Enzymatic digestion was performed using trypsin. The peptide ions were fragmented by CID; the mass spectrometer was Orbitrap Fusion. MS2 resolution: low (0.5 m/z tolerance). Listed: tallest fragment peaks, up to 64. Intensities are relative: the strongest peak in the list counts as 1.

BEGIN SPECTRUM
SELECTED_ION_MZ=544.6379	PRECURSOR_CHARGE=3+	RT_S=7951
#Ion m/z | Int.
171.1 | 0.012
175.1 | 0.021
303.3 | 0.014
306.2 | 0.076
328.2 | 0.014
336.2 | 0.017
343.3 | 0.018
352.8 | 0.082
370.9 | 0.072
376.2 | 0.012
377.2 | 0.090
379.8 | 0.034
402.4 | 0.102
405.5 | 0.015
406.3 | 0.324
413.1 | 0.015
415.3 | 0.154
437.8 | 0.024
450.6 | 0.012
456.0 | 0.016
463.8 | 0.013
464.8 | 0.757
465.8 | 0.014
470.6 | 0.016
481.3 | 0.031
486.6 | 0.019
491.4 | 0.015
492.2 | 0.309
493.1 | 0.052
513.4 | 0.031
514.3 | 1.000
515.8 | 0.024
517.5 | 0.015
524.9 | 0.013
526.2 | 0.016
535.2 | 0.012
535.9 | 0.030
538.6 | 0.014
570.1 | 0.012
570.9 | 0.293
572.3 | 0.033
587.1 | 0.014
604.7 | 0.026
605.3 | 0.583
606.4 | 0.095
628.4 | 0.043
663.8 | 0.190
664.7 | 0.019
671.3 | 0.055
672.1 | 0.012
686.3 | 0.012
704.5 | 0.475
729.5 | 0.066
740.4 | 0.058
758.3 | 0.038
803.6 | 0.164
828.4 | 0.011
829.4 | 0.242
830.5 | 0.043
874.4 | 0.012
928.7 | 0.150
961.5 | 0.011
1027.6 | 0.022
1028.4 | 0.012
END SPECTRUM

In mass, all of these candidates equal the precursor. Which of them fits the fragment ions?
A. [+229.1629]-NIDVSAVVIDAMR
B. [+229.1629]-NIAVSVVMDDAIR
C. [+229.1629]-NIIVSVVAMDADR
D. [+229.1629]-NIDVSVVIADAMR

A, [+229.1629]-NIDVSAVVIDAMR.

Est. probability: 0.99
Peaks accounted for:
m/z 175.1: y1
m/z 306.2: y2
m/z 352.8: y6(2+)
m/z 377.2: y3
m/z 402.4: y7(2+)
m/z 406.3: b6-H2O(2+)
m/z 415.3: b6(2+)
m/z 437.8: y8(2+)
m/z 464.8: b7(2+)
m/z 481.3: y9(2+)
m/z 492.2: y4
m/z 493.1: y4+i
m/z 514.3: b8(2+)
m/z 570.9: b9(2+)
m/z 572.3: b3
m/z 605.3: y5
m/z 606.4: y5+i
m/z 628.4: b10(2+)
m/z 663.8: b11(2+)
m/z 671.3: b4
m/z 704.5: y6
m/z 729.5: b12(2+)
m/z 740.4: b5-H2O
m/z 758.3: b5
m/z 803.6: y7
m/z 829.4: b6
m/z 830.5: b6+i
m/z 928.7: b7
m/z 1027.6: b8
m/z 1028.4: b8+i